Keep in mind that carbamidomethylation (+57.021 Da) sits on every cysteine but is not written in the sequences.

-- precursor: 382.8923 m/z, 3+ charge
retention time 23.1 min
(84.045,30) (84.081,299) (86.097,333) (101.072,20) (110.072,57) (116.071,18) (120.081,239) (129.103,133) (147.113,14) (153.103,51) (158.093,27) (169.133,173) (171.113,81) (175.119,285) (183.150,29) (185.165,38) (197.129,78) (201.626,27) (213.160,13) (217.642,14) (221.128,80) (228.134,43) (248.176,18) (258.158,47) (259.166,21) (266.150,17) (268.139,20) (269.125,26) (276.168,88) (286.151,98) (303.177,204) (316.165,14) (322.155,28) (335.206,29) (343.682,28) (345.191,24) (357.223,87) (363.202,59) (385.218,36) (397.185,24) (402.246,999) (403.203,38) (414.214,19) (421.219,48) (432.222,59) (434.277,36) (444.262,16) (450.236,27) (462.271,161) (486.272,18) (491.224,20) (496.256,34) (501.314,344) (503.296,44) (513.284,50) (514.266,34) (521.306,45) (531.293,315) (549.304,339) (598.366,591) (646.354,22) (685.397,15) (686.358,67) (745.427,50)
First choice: KFSVSPVVQR [0.99]
Modifications: none
Precursor mass error: -0.5 ppm
Backbone bonds with an ion: 8 of 9
Protein's organism: Sordaria macrospora
Precursor neutral mass: 1145.655 Da
Stretches of unproven order: K1-F2
Peak identities:
84.045: imm. Q-NH3
84.081: imm. K-NH3
101.072: imm. Q
120.081: imm. F
158.093: y1-NH3
169.133: int(PV-CO)
175.119: y1
197.129: int(PV)
201.626: y3++
228.134: int(VQ)
248.176: a2
258.158: b2-H2O
266.150: b5-H2O++
276.168: b2
286.151: y2-NH3
303.177: y2
335.206: a3
345.191: b3-H2O
363.202: b3
385.218: y3-NH3
402.246: y3
434.277: a4
444.262: b4-H2O
462.271: b4
501.314: y4
521.306: a5
531.293: b5-H2O
549.304: b5
598.366: y5
646.354: b6
685.397: y6
745.427: b7

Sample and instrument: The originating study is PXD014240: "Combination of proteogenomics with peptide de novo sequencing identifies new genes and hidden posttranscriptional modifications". The sample analysed here came from Sordaria macrospora. Conditions of this sample: strain: R19027 (wild type); genotype: wild type; genome: PRJNA391581; material: mycelium; time: 7 days; medium: BMM liquid medium; method: trypsin digestion, pH 8. The peptides result from digestion with trypsin.